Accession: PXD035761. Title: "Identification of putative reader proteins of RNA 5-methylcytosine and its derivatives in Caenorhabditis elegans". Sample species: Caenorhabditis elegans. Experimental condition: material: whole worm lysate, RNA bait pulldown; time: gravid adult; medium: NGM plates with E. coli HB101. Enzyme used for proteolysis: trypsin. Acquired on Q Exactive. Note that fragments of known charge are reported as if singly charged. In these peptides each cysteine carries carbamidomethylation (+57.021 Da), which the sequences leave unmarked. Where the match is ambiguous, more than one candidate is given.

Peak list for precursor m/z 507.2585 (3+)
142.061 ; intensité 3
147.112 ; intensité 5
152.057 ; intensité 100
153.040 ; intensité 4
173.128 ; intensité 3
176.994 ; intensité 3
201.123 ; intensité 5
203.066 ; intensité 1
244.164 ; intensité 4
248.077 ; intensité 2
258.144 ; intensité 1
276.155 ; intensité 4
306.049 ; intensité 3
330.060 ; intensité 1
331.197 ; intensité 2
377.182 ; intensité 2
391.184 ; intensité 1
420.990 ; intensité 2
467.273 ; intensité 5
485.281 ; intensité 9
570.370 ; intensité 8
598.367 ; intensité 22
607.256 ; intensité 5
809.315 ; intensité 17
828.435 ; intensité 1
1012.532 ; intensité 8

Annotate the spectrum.
147.112 is y1 +K; 276.155 is y2 +E; 391.184 is y3 +D; 607.256 is y5 +SE; 809.315 is y7 +SD; 485.281 is b5; 598.367 is b6 +L; 258.144 is y2-18; 467.273 is b5-18; 570.370 is a6

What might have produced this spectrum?
RGAVTLISDSEDEK
Probability correct: 0.99

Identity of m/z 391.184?
At m/z 391.184 the ion is y3, which denotes the last 3 residues (DEK), charge 1+.

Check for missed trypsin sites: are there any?
After R1; 1 in total.

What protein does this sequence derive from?
Transcriptional regulator ATRX homolog (xnp-1, Q9U7E0), residues 308 to 321.